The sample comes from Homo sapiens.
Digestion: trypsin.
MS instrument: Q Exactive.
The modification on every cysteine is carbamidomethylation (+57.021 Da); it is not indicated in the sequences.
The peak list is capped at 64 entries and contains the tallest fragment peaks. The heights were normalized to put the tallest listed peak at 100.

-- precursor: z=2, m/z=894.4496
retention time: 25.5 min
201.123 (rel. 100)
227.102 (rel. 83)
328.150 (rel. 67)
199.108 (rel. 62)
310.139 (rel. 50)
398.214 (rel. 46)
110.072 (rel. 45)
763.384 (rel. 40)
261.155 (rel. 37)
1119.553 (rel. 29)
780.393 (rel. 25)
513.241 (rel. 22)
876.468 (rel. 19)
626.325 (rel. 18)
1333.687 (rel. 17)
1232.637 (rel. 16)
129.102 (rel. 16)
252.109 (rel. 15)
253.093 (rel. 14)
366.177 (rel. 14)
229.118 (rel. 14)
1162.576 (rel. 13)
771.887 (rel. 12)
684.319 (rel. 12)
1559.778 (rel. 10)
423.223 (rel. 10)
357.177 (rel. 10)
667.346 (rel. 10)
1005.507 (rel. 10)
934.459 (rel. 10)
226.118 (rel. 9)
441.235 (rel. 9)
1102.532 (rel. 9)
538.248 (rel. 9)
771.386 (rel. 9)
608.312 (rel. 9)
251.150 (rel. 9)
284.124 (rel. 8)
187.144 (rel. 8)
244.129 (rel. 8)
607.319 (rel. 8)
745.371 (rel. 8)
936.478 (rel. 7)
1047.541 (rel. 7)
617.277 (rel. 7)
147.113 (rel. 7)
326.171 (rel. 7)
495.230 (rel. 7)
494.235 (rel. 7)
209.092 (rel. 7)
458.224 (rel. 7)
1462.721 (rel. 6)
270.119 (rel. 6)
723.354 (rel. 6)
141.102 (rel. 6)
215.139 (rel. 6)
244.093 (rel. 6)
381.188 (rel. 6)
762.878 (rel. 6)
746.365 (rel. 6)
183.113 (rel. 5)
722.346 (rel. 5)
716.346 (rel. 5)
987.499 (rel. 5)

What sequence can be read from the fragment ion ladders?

The precursor at m/z 894.4496, charge 2+, has a neutral mass of 1786.885 Da.

Starting from water plus a proton (19.018), the y series reads from the C-terminus:
y1 147.113: +128.095 = K
y2 261.155: +114.042 = N
y3 398.214: +137.059 = H
y4 513.241: +115.027 = D
y5 626.325: +113.084 = L/I
y6 763.384: +137.059 = H
y7 876.468: +113.084 = L/I
y8 1005.507: +129.039 = E
y9 1119.553: +114.046 = N
y10 1232.637: +113.084 = L/I
y11 1333.687: +101.050 = T
y12 1462.721: +129.034 = E
y13 1559.778: +97.057 = P
From: last y ion; to: whole peptide (MH+); difference: 228.11 = a gap consistent with D + L/I, or E + V

Series: b; read from: N-terminus; start: a proton (1.007):
b2 229.118: +228.111 = a gap consistent with D + L/I, or E + V, or M + P
b3 326.171: +97.053 = P
b(n) 1162.576: +836.405 = an unresolved gap

Together the steps give [228.111 Da]PETLNELHLDHNK, with each open stretch written as its mass. Mass does not tell L from I, so L stands for either.

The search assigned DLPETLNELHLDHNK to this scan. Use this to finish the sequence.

The gap of 228.111 is DL, calculated 228.111.
Total: 1786.885 Da calculated, 1786.885 Da from the precursor.

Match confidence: 99%
Peak labels: 110.072 = imm(H); 129.102 = y1-H2O; 147.113 = y1; 187.144 = internal-TL-CO; 199.108 = internal-PE-CO; 201.123 = a2; 209.092 = internal-PE-H2O; 215.139 = internal-TL; 227.102 = internal-PE; 229.118 = b2; 244.093 = internal-NE; 244.129 = y2-NH3; 251.150 = internal-LH; 252.109 = internal-HN; 253.093 = internal-DH; 261.155 = y2; 310.139 = internal-PET-H2O; 326.171 = b3; 328.150 = internal-PET; 357.177 = internal-LNE; 366.177 = internal-HLD; 381.188 = y3-NH3; 398.214 = y3; 441.235 = internal-LPET; 458.224 = internal-ETLN; 494.235 = internal-NELH; 495.230 = y4-H2O; 513.241 = y4; 538.248 = b5-H2O; 608.312 = y5-H2O; 626.325 = y5; 667.346 = y11^2; 684.319 = internal-PETLNE; 723.354 = y12-NH3^2; 745.371 = y6-H2O; 746.365 = y6-NH3; 763.384 = y6; 771.386 = y13-H2O^2; 771.887 = y13-NH3^2; 780.393 = y13^2; 876.468 = y7; 987.499 = y8-H2O; 1005.507 = y8; 1102.532 = y9-NH3; 1119.553 = y9; 1162.576 = b10; 1232.637 = y10; 1333.687 = y11; 1462.721 = y12; 1559.778 = y13